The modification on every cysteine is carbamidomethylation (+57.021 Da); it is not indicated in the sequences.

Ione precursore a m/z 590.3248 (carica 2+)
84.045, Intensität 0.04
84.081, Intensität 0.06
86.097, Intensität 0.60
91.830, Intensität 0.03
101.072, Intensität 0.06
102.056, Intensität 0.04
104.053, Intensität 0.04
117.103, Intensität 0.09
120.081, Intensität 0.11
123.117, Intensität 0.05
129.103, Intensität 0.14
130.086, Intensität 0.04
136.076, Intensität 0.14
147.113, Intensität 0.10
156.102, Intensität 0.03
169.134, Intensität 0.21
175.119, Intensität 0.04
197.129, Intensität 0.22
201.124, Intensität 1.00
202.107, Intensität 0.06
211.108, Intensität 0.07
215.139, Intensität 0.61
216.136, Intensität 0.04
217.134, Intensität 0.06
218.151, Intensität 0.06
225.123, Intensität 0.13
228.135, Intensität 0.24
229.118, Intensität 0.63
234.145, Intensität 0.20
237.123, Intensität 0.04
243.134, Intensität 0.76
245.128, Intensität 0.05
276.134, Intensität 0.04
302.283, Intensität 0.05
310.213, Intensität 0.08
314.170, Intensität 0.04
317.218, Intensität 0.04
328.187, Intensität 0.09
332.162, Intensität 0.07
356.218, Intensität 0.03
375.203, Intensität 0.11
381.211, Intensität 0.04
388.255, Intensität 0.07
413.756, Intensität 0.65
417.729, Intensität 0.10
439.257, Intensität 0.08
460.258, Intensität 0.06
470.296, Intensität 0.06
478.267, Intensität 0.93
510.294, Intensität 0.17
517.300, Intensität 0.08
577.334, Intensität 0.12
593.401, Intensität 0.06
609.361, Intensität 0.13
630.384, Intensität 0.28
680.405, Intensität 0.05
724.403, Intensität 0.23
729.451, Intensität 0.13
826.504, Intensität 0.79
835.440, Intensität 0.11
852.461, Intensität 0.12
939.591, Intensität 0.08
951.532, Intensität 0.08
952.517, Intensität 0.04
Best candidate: DIVQFVPFSK, very strong, 99%
Elemental formula: C57H86N12O15; Theoretical neutral mass: 1178.6336 Da; Precursor error: +1.3 ppm; Intensity explained: 54%; Protein match: C2 domain-containing protein (Esi_0008_0201, D7G742); Protein positions: 478-487; Protein's organism: Ectocarpus siliculosus; Measured neutral mass: 1178.635 Da; Residues the ladder does not order: D1-I2
Ions assigned:
- a2+, 201.124
- y4+, 478.267
- b2+, 229.118
- imm(L/I), 86.097
- internal-VQ, 228.135
- y6+, 724.403
- internal-VP, 197.129
- internal-VP-CO, 169.134
- y2+, 234.145
- y1-H2O+, 129.103
- y5+, 577.334
- y7+, 852.461
- imm(F), 120.081
- y7-NH3+, 835.440
- internal-VQF, 375.203
- y1+, 147.113
- y7-H2O++, 417.729
- b3+, 328.187
- y8+, 951.532
- b2-H2O+, 211.108
- internal-PFS, 332.162
- imm(K-NH3), 84.081
- y4-H2O+, 460.258
- internal-PF-CO, 217.134
- imm(Q), 101.072
- internal-PF, 245.128
- y2-H2O+, 216.136
- y3+, 381.211
- internal-QF, 276.134
- y1-NH3+, 130.086
- imm(Q-NH3), 84.045

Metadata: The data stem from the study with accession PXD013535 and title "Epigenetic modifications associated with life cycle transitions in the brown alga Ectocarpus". The origin of the sample is Ectocarpus siliculosus. The protease used was trypsin. The fragmentation method was HCD, and the measurements were made on Q Exactive HF-X.